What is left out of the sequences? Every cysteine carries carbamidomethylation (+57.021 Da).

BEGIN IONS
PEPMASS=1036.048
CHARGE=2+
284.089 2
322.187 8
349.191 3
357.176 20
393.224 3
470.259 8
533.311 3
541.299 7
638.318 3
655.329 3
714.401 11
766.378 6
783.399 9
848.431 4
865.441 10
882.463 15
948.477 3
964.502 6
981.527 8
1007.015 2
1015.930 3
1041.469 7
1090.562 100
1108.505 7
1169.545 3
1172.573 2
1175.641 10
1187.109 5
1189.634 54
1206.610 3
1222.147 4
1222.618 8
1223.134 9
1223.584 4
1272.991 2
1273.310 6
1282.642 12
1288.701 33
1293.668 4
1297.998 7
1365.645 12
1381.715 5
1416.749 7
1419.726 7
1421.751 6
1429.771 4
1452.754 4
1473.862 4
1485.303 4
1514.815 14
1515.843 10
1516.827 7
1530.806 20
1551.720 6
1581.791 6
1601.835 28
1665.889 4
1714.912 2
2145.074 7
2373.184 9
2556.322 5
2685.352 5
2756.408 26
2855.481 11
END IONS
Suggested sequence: NLEIANQVVPESLMALAMK
Chance of being right: 99%
Alternative assignments: none close
Modifications: none; Formula: C90H155N23O28S2; Share of listed intensity explained: 55%; Bond coverage: 9 of 18; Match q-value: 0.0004; Taxon: Nematostella vectensis; Neutral mass: 2070.081 Da; Order not fixed by the main ion series: N1-E3, P10-M14, A15-L16, A17-K19
Explained peaks: y3 (349.191) | b3 (357.176) | b4 (470.259) | y5 (533.311) | b5 (541.299) | b6-17 (638.318) | b6 (655.329) | b7-17 (766.378) | b7 (783.399) | b8-17 (865.441) | b8 (882.463) | b9-17 (964.502) | b9 (981.527) | y10 (1090.562) | y11 (1189.634) | y12 (1288.701) | y13 (1416.749) | y14 (1530.806) | y15 (1601.835) | y16 (1714.912)

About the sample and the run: The sample material stems from Nematostella vectensis. Protease: trypsin. Tandem mass spectra were obtained on Q Exactive. Fragment peaks have been charge-reduced to 1+ wherever their charge could be determined.